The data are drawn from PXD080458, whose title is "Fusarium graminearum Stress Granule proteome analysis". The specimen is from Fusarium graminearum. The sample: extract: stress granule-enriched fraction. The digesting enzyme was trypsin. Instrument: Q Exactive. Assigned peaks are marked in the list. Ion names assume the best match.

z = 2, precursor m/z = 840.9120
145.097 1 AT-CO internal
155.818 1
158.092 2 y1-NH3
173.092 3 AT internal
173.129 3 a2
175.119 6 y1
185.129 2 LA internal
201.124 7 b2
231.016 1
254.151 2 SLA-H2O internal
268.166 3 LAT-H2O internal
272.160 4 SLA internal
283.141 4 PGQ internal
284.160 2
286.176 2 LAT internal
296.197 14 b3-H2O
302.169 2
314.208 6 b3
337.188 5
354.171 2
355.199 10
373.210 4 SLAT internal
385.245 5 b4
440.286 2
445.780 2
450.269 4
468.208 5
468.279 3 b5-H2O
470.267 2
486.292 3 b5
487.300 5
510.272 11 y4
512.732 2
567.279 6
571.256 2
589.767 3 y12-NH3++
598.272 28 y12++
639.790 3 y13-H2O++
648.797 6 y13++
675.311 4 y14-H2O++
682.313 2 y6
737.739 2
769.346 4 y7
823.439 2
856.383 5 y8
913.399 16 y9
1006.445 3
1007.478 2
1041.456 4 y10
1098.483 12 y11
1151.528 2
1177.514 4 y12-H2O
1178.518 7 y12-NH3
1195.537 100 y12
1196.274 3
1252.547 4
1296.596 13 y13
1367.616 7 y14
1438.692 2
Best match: LSLATPGQGSSGDTFSR (secure)
Modified residues: none
Formula: C70H113N21O27
Calculated mass: 1679.8115 Da
Cleavages seen: 12 of 16
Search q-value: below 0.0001
Source protein: Uncharacterized protein (FUG_LOCUS104012, A0A2H3G4X7)
Position in protein: 16-32
Taxon: Gibberella zeae